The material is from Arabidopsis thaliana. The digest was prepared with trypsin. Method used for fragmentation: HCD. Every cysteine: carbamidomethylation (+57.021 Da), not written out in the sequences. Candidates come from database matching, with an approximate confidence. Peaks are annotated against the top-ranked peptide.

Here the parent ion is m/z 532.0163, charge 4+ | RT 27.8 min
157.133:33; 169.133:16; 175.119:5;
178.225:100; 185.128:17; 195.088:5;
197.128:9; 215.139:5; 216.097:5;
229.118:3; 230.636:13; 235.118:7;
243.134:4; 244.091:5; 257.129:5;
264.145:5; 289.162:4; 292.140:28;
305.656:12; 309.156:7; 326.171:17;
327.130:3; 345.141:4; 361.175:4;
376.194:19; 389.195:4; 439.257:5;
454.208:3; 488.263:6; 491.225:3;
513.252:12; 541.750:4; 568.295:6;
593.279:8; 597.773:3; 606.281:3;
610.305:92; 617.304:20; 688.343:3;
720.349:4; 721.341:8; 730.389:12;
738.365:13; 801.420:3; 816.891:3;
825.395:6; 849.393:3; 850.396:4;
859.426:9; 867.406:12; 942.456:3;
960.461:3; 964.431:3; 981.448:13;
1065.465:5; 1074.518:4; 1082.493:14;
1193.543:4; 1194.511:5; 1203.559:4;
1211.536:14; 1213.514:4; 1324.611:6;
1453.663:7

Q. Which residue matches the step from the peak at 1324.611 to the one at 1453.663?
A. Measured gap 129.052 versus residue mass 129.043: a match to glutamate (E).

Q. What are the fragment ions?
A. 175.119 [y1]; 289.162 [y2]; 376.194 [y3]; 513.252 [y4]; 257.129 [y4^2]; 610.305 [y5]; 305.656 [y5^2]; 738.365 [y6]; 867.406 [y7]; 981.448 [y8]; 491.225 [y8^2]; 1082.493 [y9]; 541.750 [y9^2]; 1211.536 [y10]; 1324.611 [y11]; 1453.663 [y12]; 825.395 [y14^2]; 185.128 [b2]; 801.420 [b8]; 593.279 [y5-17]; 720.349 [y6-18]; 721.341 [y6-17]; 361.175 [y6-17^2]; 849.393 [y7-18]; 964.431 [y8-17]; 1065.465 [y9-17]; 1194.511 [y10-17]; 816.891 [y14-17^2]; 157.133 [a2]; 169.133 [internal-PV-28]; 195.088 [internal-GH]; 197.128 [internal-PV]; 215.139 [internal-EI-28]; 216.097 [internal-TN]; 229.118 [internal-VE]; 235.118 [internal-HP]; 243.134 [internal-EI]; 244.091 [internal-NE]; 292.140 [internal-PGH]; 326.171 [internal-PVE]; 327.130 [internal-ETN-18]; 345.141 [internal-ETN]; 389.195 [internal-PGHP]; 439.257 [internal-PVEI]; 488.263 [internal-PGHPV]; 568.295 [internal-PVEIE]; 617.304 [internal-PGHPVE]

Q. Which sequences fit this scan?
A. IAPGHPVEIETNEQPHSNR (firm)

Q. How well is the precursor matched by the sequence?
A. The deviation from the calculated m/z of 532.0160 is +0.6 ppm.